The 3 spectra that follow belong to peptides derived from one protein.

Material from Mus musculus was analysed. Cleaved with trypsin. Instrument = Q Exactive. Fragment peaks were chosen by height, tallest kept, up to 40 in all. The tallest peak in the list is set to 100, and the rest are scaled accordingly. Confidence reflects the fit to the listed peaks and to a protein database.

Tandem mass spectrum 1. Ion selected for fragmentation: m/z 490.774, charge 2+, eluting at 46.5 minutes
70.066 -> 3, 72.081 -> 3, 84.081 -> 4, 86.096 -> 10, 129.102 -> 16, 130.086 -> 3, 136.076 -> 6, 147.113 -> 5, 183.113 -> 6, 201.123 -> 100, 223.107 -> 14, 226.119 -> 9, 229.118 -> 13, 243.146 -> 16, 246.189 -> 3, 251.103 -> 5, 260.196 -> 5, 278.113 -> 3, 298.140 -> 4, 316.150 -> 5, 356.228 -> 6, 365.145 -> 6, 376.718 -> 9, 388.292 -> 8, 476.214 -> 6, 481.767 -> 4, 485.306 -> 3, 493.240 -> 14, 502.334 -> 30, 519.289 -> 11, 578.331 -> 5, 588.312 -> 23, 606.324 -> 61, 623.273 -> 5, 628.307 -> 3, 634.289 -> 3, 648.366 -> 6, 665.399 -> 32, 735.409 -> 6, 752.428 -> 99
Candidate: DLSYNKLK (confident)
Peaks accounted for: {"a2": 201.123, "y6": 752.428, "y5": 665.399, "y4": 502.334, "y1-18": 129.102, "internal NK": 243.146, "internal SYNK": 493.240, "internal SY-28": 223.107, "b2": 229.118, "internal YNKL": 519.289, "Imm-L/I": 86.096, "y6^2": 376.718, "y3": 388.292, "y6-17": 735.409, "internal NKL": 356.228, "Imm-Y": 136.076, "internal SYN": 365.145, "y5-17": 648.366, "y1": 147.113, "internal SY": 251.103, "b3": 316.150, "y2": 260.196, "b3-18": 298.140, "Imm-K-17": 84.081, "precursor-18^2": 481.767, "y4-17": 485.306, "y1-17": 130.086, "internal YN": 278.113}

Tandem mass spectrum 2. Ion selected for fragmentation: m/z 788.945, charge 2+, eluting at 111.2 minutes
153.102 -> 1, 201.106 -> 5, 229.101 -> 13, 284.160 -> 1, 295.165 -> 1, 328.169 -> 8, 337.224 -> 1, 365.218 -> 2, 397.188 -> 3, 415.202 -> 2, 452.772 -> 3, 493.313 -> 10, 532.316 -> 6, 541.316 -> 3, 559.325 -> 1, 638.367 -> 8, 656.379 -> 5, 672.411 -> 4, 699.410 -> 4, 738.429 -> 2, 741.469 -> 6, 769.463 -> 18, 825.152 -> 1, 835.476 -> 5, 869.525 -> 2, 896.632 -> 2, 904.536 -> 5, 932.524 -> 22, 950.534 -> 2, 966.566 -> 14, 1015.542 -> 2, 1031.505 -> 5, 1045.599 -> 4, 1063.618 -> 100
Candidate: SVPMVPPGIKYLYL (confident)
Peaks accounted for: {"y9": 1063.618, "y8": 966.566, "internal PM": 229.101, "internal PPGIK": 493.313, "internal VPM": 328.169, "y9^2": 532.316, "internal PPGIKY": 656.379, "internal PM-28": 201.106, "internal PGIKYL": 672.411, "y5": 699.410, "b4-18": 397.188, "internal PPGI": 365.218, "b4": 415.202, "y7": 869.525, "internal PGIKY": 559.325, "y2": 295.165, "b3": 284.160}

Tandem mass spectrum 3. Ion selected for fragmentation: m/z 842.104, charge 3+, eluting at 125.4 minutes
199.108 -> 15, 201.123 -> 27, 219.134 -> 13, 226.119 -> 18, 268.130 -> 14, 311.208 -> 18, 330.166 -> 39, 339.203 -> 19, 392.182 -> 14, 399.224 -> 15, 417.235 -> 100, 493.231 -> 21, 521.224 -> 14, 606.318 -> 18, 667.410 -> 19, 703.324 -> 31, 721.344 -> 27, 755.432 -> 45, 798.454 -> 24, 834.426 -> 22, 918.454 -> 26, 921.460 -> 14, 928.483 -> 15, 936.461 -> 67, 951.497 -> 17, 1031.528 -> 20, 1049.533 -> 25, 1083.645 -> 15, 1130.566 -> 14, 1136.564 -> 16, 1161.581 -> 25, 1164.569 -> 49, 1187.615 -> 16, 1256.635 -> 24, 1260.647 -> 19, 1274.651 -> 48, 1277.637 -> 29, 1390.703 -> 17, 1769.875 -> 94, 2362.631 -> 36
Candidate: SLEYLDLSFNQMSKLPAGLPTSL (confident)
Peaks accounted for: {"y4": 417.235, "b15": 1769.875, "b10-18": 1164.569, "y8": 755.432, "b3": 330.166, "b6-18": 703.324, "b6": 721.344, "b2": 201.123, "b7": 834.426, "b4": 493.231, "internal LPAG": 339.203, "internal PAG": 226.119, "b5": 606.318, "y18-17^2": 951.497, "internal PT": 199.108, "y11": 1083.645, "y4-18": 399.224, "internal YLD": 392.182, "internal EYLD": 521.224, "b8": 921.460, "y2": 219.134}

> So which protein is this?
Lumican (Lum, P51885).

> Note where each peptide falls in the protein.
SVPMVPPGIKYLYL (60-73), SLEYLDLSFNQMSKLPAGLPTSL (185-207), DLSYNKLK (260-267).

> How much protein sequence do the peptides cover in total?
45 of 338 amino acid residues (13%).